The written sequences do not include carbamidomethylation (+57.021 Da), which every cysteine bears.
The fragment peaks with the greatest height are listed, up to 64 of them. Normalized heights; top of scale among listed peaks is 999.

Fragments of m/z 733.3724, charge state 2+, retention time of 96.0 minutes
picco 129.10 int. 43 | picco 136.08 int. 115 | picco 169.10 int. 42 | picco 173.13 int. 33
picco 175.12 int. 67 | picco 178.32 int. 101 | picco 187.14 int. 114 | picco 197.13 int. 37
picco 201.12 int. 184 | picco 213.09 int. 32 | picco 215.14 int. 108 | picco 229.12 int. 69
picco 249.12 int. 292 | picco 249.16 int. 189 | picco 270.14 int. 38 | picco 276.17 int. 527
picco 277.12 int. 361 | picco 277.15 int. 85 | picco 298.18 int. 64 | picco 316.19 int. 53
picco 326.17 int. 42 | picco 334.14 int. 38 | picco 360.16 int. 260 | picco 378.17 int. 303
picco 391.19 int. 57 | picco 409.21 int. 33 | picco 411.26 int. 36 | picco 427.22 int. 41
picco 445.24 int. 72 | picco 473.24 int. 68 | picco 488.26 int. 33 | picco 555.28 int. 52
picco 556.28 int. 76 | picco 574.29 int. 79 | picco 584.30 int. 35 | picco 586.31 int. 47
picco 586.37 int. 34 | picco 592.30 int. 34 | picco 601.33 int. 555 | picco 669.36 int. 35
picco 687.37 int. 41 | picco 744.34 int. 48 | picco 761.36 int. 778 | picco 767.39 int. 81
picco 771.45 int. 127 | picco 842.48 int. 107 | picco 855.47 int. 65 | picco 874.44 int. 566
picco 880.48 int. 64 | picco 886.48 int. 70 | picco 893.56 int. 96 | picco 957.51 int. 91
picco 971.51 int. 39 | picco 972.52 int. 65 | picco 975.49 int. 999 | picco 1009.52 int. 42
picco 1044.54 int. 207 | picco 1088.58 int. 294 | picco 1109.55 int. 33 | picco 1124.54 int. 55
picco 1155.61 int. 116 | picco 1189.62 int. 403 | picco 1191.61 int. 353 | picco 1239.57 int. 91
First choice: FETLTLCPIDTR
ID confidence: 0.99
Mods: only the fixed ones | Formula: C64H104N16O21S | Calculated monoisotopic mass: 1464.7283 Da | Precursor error: +1.4 ppm | Intensity explained: 70% | Residues whose order the peaks leave open: F1-E2, P8-I9
Interpreted peaks:
picco 129.10 int. 43 (?) | picco 136.08 int. 115 (?) | picco 169.10 int. 42 (?) | picco 173.13 int. 33 (?)
picco 175.12 int. 67 (y1) | picco 178.32 int. 101 (?) | picco 187.14 int. 114 (int. TL-CO) | picco 197.13 int. 37 (int. TL-H2O)
picco 201.12 int. 184 (int. ID-CO) | picco 213.09 int. 32 (?) | picco 215.14 int. 108 (int. TL) | picco 229.12 int. 69 (int. ID)
picco 249.12 int. 292 (a2) | picco 249.16 int. 189 (?) | picco 270.14 int. 38 (?) | picco 276.17 int. 527 (y2)
picco 277.12 int. 361 (b2) | picco 277.15 int. 85 (?) | picco 298.18 int. 64 (int. TLT-H2O) | picco 316.19 int. 53 (int. TLT)
picco 326.17 int. 42 (int. PID) | picco 334.14 int. 38 (?) | picco 360.16 int. 260 (b3-H2O) | picco 378.17 int. 303 (b3)
picco 391.19 int. 57 (y3) | picco 409.21 int. 33 (?) | picco 411.26 int. 36 (?) | picco 427.22 int. 41 (int. PIDT)
picco 445.24 int. 72 (?) | picco 473.24 int. 68 (b4-H2O) | picco 488.26 int. 33 (?) | picco 555.28 int. 52 (?)
picco 556.28 int. 76 (?) | picco 574.29 int. 79 (b5-H2O) | picco 584.30 int. 35 (y5-NH3) | picco 586.31 int. 47 (y10-H2O 2+)
picco 586.37 int. 34 (?) | picco 592.30 int. 34 (b5) | picco 601.33 int. 555 (y5) | picco 669.36 int. 35 (?)
picco 687.37 int. 41 (b6-H2O) | picco 744.34 int. 48 (y6-NH3) | picco 761.36 int. 778 (y6) | picco 767.39 int. 81 (?)
picco 771.45 int. 127 (?) | picco 842.48 int. 107 (?) | picco 855.47 int. 65 (?) | picco 874.44 int. 566 (y7)
picco 880.48 int. 64 (?) | picco 886.48 int. 70 (?) | picco 893.56 int. 96 (?) | picco 957.51 int. 91 (?)
picco 971.51 int. 39 (?) | picco 972.52 int. 65 (?) | picco 975.49 int. 999 (y8) | picco 1009.52 int. 42 (?)
picco 1044.54 int. 207 (?) | picco 1088.58 int. 294 (y9) | picco 1109.55 int. 33 (?) | picco 1124.54 int. 55 (?)
picco 1155.61 int. 116 (?) | picco 1189.62 int. 403 (y10) | picco 1191.61 int. 353 (?) | picco 1239.57 int. 91 (?)

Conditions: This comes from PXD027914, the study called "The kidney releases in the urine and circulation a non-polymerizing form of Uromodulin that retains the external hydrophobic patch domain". The sample: organism: Homo sapiens; method: Orbitrap Fusion Lumos, trypsin digest, EThcD. Enzyme used for proteolysis: trypsin. Fragmentation | HCD.